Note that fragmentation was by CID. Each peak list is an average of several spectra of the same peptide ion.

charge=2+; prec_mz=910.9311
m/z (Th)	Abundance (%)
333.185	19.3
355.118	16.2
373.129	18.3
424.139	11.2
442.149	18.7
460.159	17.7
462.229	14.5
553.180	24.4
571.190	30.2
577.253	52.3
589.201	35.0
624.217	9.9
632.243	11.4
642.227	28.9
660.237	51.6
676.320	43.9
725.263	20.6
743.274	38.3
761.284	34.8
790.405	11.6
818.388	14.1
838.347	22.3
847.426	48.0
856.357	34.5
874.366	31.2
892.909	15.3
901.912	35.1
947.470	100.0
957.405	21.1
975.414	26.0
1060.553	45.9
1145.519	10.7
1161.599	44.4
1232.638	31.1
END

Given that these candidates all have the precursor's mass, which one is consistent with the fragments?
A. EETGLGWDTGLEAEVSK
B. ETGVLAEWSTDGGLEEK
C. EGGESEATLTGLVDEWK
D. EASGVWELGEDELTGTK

C

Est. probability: 99%
Fragment ions: y2 = 333.185, b4-18 = 355.118, b4 = 373.129, b5-18 = 442.149, b5 = 460.159, y3 = 462.229, b6-18 = 571.190, y4 = 577.253, b6 = 589.201, a7 = 632.243, b7-18 = 642.227, b7 = 660.237, y5 = 676.320, b8-18 = 743.274, b8 = 761.284, b9-18 = 856.357, b9 = 874.366, parent-18(2+) = 901.912, y8 = 947.470, b10-18 = 957.405, b10 = 975.414, y9 = 1060.553, b12 = 1145.519, y10 = 1161.599, y11 = 1232.638